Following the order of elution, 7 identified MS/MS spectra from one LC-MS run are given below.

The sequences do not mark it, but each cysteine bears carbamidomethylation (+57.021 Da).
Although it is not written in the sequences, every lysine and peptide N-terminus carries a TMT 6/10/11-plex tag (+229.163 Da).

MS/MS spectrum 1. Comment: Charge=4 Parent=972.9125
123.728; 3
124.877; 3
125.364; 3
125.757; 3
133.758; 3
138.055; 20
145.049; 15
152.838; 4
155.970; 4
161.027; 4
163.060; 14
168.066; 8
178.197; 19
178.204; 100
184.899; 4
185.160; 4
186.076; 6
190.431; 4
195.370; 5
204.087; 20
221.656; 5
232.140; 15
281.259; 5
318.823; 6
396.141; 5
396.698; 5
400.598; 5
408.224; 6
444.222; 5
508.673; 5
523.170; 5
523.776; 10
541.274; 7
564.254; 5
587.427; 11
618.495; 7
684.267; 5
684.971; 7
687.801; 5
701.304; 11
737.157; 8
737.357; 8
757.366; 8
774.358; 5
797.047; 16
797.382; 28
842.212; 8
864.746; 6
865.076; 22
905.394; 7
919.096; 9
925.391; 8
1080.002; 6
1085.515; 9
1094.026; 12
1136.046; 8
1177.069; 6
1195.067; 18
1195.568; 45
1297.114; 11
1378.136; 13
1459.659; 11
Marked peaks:
y2 +GR: 232.140
y4 +PD: 444.222
y5 +P: 541.274
y6 +C: 701.304
y8 +SH: 925.391
b1 +K: 587.427
ox HexNAc fragment: 138.055
ox HexNAc-2H2O: 168.066
ox HexNAc-H2O: 186.076
ox HexNAc: 204.087
Y1^3: 797.047
Y2^3: 864.746
Y1^2: 1195.067
Y1^3+i: 797.382
Y1^2+i: 1195.568
Possible sequences:
  KPCN(+1702.58)TSDSHCPPDGR (high, 90%)
Modifications: an N-glycan of composition HexNAc2Hex8 on N4; Protein: Pantetheinase (Vnn1, Q9Z0K8); Measured neutral mass: 3887.621 Da

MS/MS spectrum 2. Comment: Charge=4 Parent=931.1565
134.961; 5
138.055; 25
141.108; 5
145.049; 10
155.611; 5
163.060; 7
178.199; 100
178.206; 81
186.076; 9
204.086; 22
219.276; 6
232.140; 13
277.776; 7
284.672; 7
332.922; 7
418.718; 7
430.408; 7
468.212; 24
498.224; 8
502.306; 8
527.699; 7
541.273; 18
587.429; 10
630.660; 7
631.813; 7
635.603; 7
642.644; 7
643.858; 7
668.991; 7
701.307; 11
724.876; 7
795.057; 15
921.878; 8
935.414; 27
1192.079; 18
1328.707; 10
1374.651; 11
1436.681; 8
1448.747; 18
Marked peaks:
y2 +GR: 232.140
y5 +PPD: 541.273
y6 +C: 701.307
y8 +PH: 935.414
y8^2: 468.212
b1 +K: 587.429
ox HexNAc fragment: 138.055
ox HexNAc-H2O: 186.076
ox HexNAc: 204.086
Y1^3: 795.057
Y1^2: 1192.079
Y3^2: 1374.651
Possible sequences:
  KPCN(+1540.53)ATDPHCPPDGR isolated at M+1 (high, 90%)
Modifications: an N-glycan of composition HexNAc2Hex7 on N4; Protein: Vascular non-inflammatory molecule 3 (Vnn3, Q9QZ25); Measured neutral mass: 3720.597 Da (M+1 peak)

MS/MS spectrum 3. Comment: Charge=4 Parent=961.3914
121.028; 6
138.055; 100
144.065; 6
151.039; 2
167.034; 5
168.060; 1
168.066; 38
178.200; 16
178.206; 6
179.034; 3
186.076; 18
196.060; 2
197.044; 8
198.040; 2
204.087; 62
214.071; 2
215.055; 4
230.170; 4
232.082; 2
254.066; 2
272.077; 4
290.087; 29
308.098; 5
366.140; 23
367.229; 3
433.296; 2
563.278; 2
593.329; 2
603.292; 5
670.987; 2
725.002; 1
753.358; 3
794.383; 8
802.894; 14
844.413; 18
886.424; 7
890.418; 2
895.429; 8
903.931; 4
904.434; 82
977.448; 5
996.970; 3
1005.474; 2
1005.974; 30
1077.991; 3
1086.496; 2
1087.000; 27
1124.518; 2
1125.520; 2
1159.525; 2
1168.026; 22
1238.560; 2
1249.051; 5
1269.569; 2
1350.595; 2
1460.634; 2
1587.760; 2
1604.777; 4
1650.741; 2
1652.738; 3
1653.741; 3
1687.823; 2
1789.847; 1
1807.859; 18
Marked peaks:
y2 +GK: 433.296
y3 +C: 593.329
y4 +C: 753.358
y5 +H: 890.418
y6 +S: 977.448
y7 +F: 1124.518
y8 +N: 1238.560
b1 +H: 367.229
ox HexNAc fragment: 138.055
ox HexNAc fragment: 144.065
ox HexNAc-2H2O: 168.066
ox HexNAc-H2O: 186.076
ox HexNAc: 204.087
ox NeuGc-H2O: 290.087
ox NeuGc: 308.098
ox HexHexNAc: 366.140
Y1^3: 603.292
Y2^3: 670.987
Y3^3: 725.002
Y0^2: 802.894
Y1^2: 904.434
Y2^2: 1005.974
Y3^2: 1087.000
Y4^2: 1168.026
Y5^2: 1249.051
Y0: 1604.777
Y1: 1807.859
intact tag: 230.170
y7+i: 1125.520
Possible sequences:
  HN(+2236.76)FSHCCGK isolated at M+1 (high, 90%)
Modifications: an N-glycan of composition HexNAc4Hex5NeuGc2 on N2; Protein: Afamin (Afm, O89020); Measured neutral mass: 3841.536 Da (M+1 peak)

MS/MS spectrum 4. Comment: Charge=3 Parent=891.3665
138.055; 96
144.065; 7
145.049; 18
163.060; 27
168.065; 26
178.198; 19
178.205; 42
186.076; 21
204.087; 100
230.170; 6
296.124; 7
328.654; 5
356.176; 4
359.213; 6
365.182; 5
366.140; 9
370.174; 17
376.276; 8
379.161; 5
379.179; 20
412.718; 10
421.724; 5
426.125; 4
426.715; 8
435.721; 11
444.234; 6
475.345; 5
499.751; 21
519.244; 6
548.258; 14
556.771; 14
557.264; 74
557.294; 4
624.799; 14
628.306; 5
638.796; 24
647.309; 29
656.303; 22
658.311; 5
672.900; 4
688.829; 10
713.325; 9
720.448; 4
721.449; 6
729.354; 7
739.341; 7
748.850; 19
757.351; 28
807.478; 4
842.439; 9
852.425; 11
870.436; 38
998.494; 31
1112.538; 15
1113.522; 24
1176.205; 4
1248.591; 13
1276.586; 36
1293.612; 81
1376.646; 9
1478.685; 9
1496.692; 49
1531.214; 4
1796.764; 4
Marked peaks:
b1 +E: 359.213
b7: 870.436
b7-H2O: 852.425
ox HexNAc fragment: 138.055
ox HexNAc fragment: 144.065
ox HexNAc-2H2O: 168.065
ox HexNAc-H2O: 186.076
ox HexNAc: 204.087
ox HexHexNAc: 366.140
Y1^2: 647.309
Y2^2: 748.850
Y1: 1293.612
Y2: 1496.692
internal-TGPN: 370.174
intact tag: 230.170
Possible sequences:
  EAATGPN(+1581.56)DS (high, 90%)
Modifications: an N-glycan of composition HexNAc3Hex6 on N7; Protein: Transcription factor Sp9 (Sp9, Q64HY3); Measured neutral mass: 2671.078 Da

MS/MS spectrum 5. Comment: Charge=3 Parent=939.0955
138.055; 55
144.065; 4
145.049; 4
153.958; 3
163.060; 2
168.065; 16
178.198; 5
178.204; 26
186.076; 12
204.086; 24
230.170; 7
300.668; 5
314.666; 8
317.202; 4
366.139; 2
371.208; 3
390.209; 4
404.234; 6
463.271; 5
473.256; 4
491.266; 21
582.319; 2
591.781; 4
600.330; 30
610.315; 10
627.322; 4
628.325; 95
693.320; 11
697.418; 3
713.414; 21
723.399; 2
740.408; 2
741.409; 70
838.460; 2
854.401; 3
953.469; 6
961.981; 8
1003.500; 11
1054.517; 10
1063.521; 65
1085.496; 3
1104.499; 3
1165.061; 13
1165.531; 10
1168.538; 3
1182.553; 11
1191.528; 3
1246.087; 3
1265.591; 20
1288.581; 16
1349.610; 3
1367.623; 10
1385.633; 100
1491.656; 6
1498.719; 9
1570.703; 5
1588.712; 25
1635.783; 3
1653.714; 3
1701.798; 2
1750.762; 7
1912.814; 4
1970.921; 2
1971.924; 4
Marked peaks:
y4: 390.209
y10: 1085.496
y11 +P: 1182.553
y11^2: 591.781
b1 +S: 317.202
b2 +S: 404.234
b3 +S: 491.266
b4 +H: 628.325
b4^2: 314.666
b5 +L: 741.409
b5^2: 371.208
b6 +P: 838.460
y11-NH3: 1165.531
b3-H2O: 473.256
b4-H2O: 610.315
b5-H2O: 723.399
a3: 463.271
a4: 600.330
a5: 713.414
ox HexNAc fragment: 138.055
ox HexNAc fragment: 144.065
ox HexNAc-2H2O: 168.065
ox HexNAc-H2O: 186.076
ox HexNAc: 204.086
ox HexHexNAc: 366.139
Y0^2: 961.981
Y1^2: 1063.521
Y2^2: 1165.061
Y3^2: 1246.087
intact tag: 230.170
Possible sequences:
  SSSHLPPSSYFN(+892.32)ASGR (high, 90%)
Modifications: an N-glycan of composition HexNAc2Hex3 on N12; Measured neutral mass: 2814.265 Da

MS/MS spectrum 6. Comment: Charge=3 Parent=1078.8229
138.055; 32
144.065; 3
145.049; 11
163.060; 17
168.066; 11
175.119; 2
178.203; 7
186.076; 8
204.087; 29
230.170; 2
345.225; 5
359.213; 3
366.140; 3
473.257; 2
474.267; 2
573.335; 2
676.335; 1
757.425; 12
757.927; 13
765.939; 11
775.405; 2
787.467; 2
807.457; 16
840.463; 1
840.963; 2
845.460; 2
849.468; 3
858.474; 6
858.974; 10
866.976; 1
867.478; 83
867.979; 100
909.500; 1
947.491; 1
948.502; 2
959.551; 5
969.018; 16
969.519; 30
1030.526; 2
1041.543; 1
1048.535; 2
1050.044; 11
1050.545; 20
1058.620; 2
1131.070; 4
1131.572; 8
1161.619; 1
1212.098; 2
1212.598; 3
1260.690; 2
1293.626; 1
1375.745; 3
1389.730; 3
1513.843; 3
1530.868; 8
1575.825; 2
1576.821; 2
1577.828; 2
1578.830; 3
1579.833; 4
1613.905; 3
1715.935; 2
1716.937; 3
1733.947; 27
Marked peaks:
y1 +R: 175.119
y3 +LG: 345.225
y4 +E: 474.267
y5 +V: 573.335
y7 +TL: 787.467
y9 +TA: 959.551
y10 +V: 1058.620
b1 +E: 359.213
b2 +N: 473.257
b6: 845.460
ox HexNAc fragment: 138.055
ox HexNAc fragment: 144.065
ox HexNAc-2H2O: 168.066
ox HexNAc-H2O: 186.076
ox HexNAc: 204.087
ox HexHexNAc: 366.140
Y0^2: 765.939
Y1^2: 867.478
Y2^2: 969.018
Y3^2: 1050.044
Y4^2: 1131.070
Y5^2: 1212.098
Y0: 1530.868
Y1: 1733.947
intact tag: 230.170
Y1^2+i: 867.979
Y2^2+i: 969.519
Y3^2+i: 1050.545
Y4^2+i: 1131.572
Y5^2+i: 1212.598
Possible sequences:
  EN(+1702.58)VTATLVELGR isolated at M+1 (high, 90%)
Modifications: an N-glycan of composition HexNAc2Hex8 on N2; Measured neutral mass: 3233.447 Da (M+1 peak)

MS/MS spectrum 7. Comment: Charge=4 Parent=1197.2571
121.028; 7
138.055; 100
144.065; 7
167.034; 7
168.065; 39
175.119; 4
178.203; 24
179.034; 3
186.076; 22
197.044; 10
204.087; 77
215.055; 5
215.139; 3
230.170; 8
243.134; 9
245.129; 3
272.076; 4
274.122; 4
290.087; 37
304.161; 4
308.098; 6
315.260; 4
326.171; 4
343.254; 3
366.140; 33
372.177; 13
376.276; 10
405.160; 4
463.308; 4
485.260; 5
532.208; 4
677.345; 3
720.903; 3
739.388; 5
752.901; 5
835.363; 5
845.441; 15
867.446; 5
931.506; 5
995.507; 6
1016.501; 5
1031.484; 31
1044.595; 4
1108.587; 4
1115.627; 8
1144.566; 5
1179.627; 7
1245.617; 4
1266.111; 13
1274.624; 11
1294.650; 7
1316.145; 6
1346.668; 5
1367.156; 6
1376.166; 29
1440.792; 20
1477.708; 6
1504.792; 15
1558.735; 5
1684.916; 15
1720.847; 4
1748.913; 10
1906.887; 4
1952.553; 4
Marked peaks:
y1 +R: 175.119
y2 +E: 304.161
y6: 835.363
y8 +PV: 1031.484
y9 +L: 1144.566
y10 +T: 1245.617
y11 +T: 1346.668
b1 +I: 343.254
b5: 845.441
b7 +GN: 1016.501
a1: 315.260
ox HexNAc fragment: 138.055
ox HexNAc fragment: 144.065
ox HexNAc-2H2O: 168.065
ox HexNAc-H2O: 186.076
ox HexNAc: 204.087
ox NeuGc-H2O: 290.087
ox NeuGc: 308.098
ox HexHexNAc: 366.140
Y0^2: 1274.624
Y1^2: 1376.166
Y2^2: 1477.708
Y3^2: 1558.735
internal-TL: 215.139
internal-IE: 243.134
internal-CI: 274.122
internal-IEE: 372.177
internal-CIEE: 532.208
intact tag: 230.170
Possible sequences:
  IQCVDGN(+2236.76)WTTLPVCIEEER isolated at M+1 (high, 90%)
Modifications: an N-glycan of composition HexNAc4Hex5NeuGc2 on N7; Protein: Complement factor H (Cfh, P06909); Measured neutral mass: 4784.999 Da (M+1 peak)

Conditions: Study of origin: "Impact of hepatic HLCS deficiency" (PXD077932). The biological material was derived from Mus musculus. Digestion protease: trypsin. Precursors were fragmented using HCD; instrument: Orbitrap Fusion Lumos.